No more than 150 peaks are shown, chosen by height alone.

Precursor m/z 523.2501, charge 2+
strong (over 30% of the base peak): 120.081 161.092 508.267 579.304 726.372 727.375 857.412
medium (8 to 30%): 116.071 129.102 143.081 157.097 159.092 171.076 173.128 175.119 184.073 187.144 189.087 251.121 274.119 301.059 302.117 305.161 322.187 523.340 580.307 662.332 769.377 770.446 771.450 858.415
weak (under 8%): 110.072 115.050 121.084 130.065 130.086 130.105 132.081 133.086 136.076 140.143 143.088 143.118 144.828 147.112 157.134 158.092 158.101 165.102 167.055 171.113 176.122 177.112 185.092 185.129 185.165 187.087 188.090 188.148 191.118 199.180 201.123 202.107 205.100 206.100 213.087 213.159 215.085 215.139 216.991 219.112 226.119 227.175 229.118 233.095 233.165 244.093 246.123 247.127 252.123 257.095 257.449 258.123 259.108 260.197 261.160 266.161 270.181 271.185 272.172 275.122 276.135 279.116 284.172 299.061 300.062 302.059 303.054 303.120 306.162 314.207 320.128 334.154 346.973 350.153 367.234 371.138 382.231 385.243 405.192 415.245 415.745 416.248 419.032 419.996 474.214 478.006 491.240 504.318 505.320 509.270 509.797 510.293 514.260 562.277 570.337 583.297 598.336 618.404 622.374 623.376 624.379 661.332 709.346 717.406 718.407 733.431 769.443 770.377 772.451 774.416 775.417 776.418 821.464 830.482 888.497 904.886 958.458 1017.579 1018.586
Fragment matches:
  175.119 y1 +R
  322.187 y2 +F
  508.267 y3 +W
  579.304 y4 +A
  726.372 y5 +F
  857.412 y6 +M
  958.458 y7 +T
  189.087 b2 +ST
  320.128 b3 +M
  158.092 y1-NH3
  305.161 y2-NH3
  491.240 y3-NH3
  562.277 y4-NH3
  709.346 y5-NH3
  171.076 b2-H2O
  302.117 b3-H2O
  161.092 a2
  191.118 internal FA-CO
  205.100 internal TM-CO
  215.085 internal TM-H2O
  219.112 internal FA
  233.095 internal TM
  251.121 internal MF-CO
  258.123 internal AW
  279.116 internal MF
  306.162 internal WF-CO
  334.154 internal WF
  350.153 internal MFA
  405.192 internal FAW
  120.081 imm(F)
  159.092 imm(W)
  121.084 imm(F) isotope
  176.122 y1 isotope
  252.123 internal MF-CO isotope
  303.120 b3-H2O isotope
  509.270 y3 isotope
  580.307 y4 isotope
  727.375 y5 isotope
  858.415 y6 isotope
Possible sequences:
#1 STMFAWFR (99%)
Modifications: none | Calculated mass: 1044.4851 Da | Share of listed intensity explained: 57% | Bond coverage: 7 of 7 | Protein's organism: Phaffia rhodozyma | Observed mass: 1044.486 Da | Order taken from the database: none

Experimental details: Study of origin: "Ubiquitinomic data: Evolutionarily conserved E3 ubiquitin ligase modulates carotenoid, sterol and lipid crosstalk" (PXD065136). Biological source: Phaffia rhodozyma. The sample: strain: CBS 6938; genotype: wild type; material: cells; time: 12 h culture; extract: K-ε-GG ubiquitin remnant peptide enrichment. The proteins were cleaved with trypsin. Fragmentation was carried out by HCD, with Q Exactive HF-X as the instrument.